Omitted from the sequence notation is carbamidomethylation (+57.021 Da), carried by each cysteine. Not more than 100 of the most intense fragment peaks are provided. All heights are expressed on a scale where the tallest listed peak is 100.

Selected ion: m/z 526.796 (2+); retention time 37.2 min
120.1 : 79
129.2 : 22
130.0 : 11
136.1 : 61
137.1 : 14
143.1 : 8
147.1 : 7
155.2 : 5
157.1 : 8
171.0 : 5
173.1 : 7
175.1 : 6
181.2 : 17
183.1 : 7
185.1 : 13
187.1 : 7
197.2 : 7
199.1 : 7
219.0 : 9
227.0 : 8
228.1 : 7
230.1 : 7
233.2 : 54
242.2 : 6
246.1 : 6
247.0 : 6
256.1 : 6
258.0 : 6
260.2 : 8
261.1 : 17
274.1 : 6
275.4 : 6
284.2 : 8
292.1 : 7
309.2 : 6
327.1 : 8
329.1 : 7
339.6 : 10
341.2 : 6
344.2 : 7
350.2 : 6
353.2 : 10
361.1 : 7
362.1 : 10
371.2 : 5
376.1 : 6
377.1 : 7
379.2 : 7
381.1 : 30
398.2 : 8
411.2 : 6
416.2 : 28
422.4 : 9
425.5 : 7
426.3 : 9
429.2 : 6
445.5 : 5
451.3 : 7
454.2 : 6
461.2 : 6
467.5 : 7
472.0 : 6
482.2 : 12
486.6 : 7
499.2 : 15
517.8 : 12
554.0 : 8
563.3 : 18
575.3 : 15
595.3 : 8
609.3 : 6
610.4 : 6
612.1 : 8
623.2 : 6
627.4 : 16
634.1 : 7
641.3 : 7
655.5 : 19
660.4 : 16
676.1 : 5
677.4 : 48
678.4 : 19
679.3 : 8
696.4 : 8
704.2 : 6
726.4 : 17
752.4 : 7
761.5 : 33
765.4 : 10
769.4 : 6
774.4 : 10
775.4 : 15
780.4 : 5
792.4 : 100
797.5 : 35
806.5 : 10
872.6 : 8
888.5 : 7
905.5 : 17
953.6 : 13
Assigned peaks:
| m/z | ion |
|---|---|
| 185.1 | y(1) +R(+10) |
| 371.2 | y(2) +W |
| 499.2 | y(3) +Q |
| 627.4 | y(4) +Q |
| 726.4 | y(5) +V |
| 797.5 | y(6) +A |
| 953.6 | y(8) +GV |
| 157.1 | b(2) +VG |
| 327.1 | b(4) +VA |
| 426.3 | b(5) +V |
| 353.2 | y(2)-H2O |
| 482.2 | y(3)-NH3 |
| 780.4 | y(6)-NH3 |
| 309.2 | b(4)-H2O |
| 129.2 | a(2) |
| 517.8 | parent-H2O++ |
Interpretation: VGVAVQQWR(+10)
Conf.: good, 90%
Calculated monoisotopic mass: 1051.5802 Da
Intensity explained: 16%
Backbone bonds with an ion: 8 of 8
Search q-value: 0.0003
Protein: E3 ubiquitin-protein ligase listerin (LTN1, O94822)
Organism: Homo sapiens
Order not fixed by the main ion series: none

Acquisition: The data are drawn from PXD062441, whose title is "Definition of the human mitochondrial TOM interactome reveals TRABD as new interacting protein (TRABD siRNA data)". The sample derives from Homo sapiens. Digestion enzyme: trypsin. How were the spectra acquired? On Orbitrap Ascend, using HCD. Expect fragment mass errors of up to 0.5 m/z.